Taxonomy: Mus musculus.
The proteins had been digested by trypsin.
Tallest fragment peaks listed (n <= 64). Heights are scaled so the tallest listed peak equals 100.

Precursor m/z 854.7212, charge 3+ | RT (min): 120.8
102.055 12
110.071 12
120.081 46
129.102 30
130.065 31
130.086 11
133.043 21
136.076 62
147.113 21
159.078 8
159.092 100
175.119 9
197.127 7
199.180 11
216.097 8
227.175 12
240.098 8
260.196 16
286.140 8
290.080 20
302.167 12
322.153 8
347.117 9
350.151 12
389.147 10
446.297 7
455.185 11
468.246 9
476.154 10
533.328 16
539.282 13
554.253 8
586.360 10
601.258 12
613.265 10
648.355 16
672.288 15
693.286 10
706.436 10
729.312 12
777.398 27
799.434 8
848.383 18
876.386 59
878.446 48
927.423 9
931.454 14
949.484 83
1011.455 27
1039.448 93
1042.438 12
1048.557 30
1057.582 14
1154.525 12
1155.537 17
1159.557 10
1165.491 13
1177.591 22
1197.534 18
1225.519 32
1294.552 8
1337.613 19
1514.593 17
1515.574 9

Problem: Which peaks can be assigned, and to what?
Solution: 147.113 y1 +K, 260.196 y2 +L, 446.297 y4 +SV, 533.328 y5 +S, 648.355 y6 +D, 777.398 y7 +E, 878.446 y8 +T, 949.484 y9 +A, 1048.557 y10 +V, 1177.591 y11 +E, 1337.613 y12 +C[Carbamidomethyl], 601.258 b5, 672.288 b6 +A, 729.312 b7 +G, 876.386 b8 +F, 1039.448 b9 +Y, 1225.519 b10 +W, 613.265 b10++, 693.286 b11++ +C[Carbamidomethyl], 1514.593 b12 +E, 129.102 y1-H2O, 130.086 y1-NH3, 848.383 a8, 1011.455 a9, 1197.534 a10, 290.080 int C[Carbamidomethyl]E, 322.153 int YW-CO, 347.117 int WC[Carbamidomethyl], 350.151 int YW, 389.147 int C[Carbamidomethyl]EV, 102.055 Imm-E, 120.081 Imm-F, 133.043 Imm-C(cam), 136.076 Imm-Y, 159.092 Imm-W

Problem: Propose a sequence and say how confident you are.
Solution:
#1 AEREDAGFYWC[Carbamidomethyl]EVATEDSSVLK | very strong, 99%

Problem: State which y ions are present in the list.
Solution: y1, y2, y4, y5, y6, y7, y8, y9, y10, y11 and y12.

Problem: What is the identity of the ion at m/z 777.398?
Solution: m/z 777.398, ion y7, the last 7 residues (EDSSVLK), charge 1+.

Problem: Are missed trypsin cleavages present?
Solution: The peptide has 1, after R3.

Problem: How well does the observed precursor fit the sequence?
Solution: Expected m/z 854.7200; deviation +1.5 ppm.